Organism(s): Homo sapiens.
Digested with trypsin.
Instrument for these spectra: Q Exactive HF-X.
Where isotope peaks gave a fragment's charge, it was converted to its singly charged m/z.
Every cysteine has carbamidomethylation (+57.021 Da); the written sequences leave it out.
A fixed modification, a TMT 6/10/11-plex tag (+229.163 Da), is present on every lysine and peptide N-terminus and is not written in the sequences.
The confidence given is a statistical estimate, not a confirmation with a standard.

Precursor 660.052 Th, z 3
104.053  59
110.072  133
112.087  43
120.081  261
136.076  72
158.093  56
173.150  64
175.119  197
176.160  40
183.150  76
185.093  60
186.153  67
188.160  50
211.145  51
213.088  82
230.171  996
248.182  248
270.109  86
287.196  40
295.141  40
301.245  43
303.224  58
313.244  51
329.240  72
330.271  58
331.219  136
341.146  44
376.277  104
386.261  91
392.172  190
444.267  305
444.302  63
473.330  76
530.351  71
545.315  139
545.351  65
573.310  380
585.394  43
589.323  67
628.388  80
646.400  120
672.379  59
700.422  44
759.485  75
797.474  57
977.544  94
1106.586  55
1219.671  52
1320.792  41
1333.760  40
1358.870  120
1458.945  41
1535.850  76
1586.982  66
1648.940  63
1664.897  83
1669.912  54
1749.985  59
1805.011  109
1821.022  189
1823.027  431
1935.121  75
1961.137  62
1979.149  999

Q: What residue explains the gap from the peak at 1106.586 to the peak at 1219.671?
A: Gap: 113.085 | Match: leucine or isoleucine (L/I) | Residue mass: 113.084

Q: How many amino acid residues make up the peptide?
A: The peptide is 13 residues long.

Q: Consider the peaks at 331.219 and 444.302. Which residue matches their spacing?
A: The distance between the peaks is 113.083, which fits the residue mass of leucine or isoleucine (L/I), 113.084.

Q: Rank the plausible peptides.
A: TLTTLLEKVEGCR
Reliability: confident, 99%
Runners-up: none

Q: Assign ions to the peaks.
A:
112.087: immonium R-NH3
158.093: y1-NH3
175.119: y1
230.171: tag ion
303.224: a1
331.219: b1
392.172: y3
444.302: b2
545.351: b3
628.388: b4-H2O
646.400: b4
759.485: b5
977.544: y6
1106.586: y7
1219.671: y8
1358.870: b8
1586.982: b10

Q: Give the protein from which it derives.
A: Exocyst complex component 8 (EXOC8, Q8IYI6), residues 161 to 173.

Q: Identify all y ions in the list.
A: y1, y3, y6, y7 and y8.

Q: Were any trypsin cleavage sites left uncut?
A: 1 (after K8).

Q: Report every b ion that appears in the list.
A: b1, b2, b3, b4, b5, b8 and b10.